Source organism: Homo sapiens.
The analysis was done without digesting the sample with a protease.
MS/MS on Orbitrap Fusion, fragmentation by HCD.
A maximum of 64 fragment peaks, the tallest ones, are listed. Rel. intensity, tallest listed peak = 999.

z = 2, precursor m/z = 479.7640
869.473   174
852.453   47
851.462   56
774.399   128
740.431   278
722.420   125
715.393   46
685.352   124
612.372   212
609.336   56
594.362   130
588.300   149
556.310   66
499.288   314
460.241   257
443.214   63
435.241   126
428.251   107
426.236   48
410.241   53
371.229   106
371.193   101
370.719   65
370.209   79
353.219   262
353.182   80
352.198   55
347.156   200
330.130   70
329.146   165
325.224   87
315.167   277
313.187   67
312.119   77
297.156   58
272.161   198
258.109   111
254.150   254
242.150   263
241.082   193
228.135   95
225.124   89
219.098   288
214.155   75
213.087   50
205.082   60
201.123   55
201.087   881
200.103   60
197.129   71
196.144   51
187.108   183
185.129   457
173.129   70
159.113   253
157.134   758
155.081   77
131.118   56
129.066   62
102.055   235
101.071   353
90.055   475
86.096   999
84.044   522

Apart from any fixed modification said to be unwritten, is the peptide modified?
No modifications to list.

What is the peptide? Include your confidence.
1. ALSVQLQEA (confidence 99%)

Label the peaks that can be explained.
84.044 → imm. E-H2O
86.096 → imm. L/I
90.055 → y1
101.071 → imm. Q
102.055 → imm. E
157.134 → a2
159.113 → internal-SV-CO
173.129 → internal-LS-CO
185.129 → b2
187.108 → internal-SV
201.087 → y2-H2O
201.123 → internal-LS
214.155 → internal-QL-CO
219.098 → y2
228.135 → internal-VQ
242.150 → internal-QL
254.150 → b3-H2O
258.109 → internal-QE
272.161 → b3
297.156 → internal-SVQ-H2O
315.167 → internal-SVQ
329.146 → y3-H2O
330.130 → y3-NH3
347.156 → y3
353.182 → internal-LQE-H2O
353.219 → b4-H2O
370.209 → internal-QLQ
371.193 → internal-LQE
371.229 → b4
428.251 → internal-LSVQ
443.214 → y4-NH3
460.241 → y4
499.288 → b5
588.300 → y5
594.362 → b6-H2O
612.372 → b6
722.420 → b7-H2O
740.431 → b7
774.399 → y7
851.462 → b8-H2O
852.453 → b8-NH3
869.473 → b8

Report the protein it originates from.
Sharpin (SHARPIN, Q9H0F6), residues 204 to 212.

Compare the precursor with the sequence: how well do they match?
The theoretical m/z is 479.7638, which gives an error of +0.4 ppm.

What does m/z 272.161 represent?
The annotation at m/z 272.161 is b3, which stands for the first 3 residues (ALS), charge 1+.